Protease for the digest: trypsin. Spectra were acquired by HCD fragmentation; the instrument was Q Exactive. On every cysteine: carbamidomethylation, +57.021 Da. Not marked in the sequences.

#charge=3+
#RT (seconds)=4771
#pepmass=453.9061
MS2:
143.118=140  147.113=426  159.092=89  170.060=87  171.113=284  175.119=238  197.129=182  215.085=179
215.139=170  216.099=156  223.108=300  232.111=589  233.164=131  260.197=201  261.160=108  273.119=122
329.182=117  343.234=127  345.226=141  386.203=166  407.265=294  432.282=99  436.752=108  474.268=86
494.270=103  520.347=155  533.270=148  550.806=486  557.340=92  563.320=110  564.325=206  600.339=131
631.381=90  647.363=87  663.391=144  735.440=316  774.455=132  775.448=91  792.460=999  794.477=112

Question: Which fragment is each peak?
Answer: 175.119 is y1 +R, 345.226 is y3 +GI, 474.268 is y4 +E, 436.752 is y7 2+ +REL, 494.270 is y8 2+ +D, 550.806 is y9 2+ +L, 600.339 is y10 2+ +V, 232.111 is a2

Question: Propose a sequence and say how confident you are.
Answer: CVLDRELEGIR [firm]
Apparently also in the isolation window: LGSQIFIK, charge 2, m/z 453.28; its peaks: 147.113 is y1, 171.113 is b2, 260.197 is y2, 386.203 is b4, 407.265 is y3, 520.347 is y4, 735.440 is y6, 792.460 is y7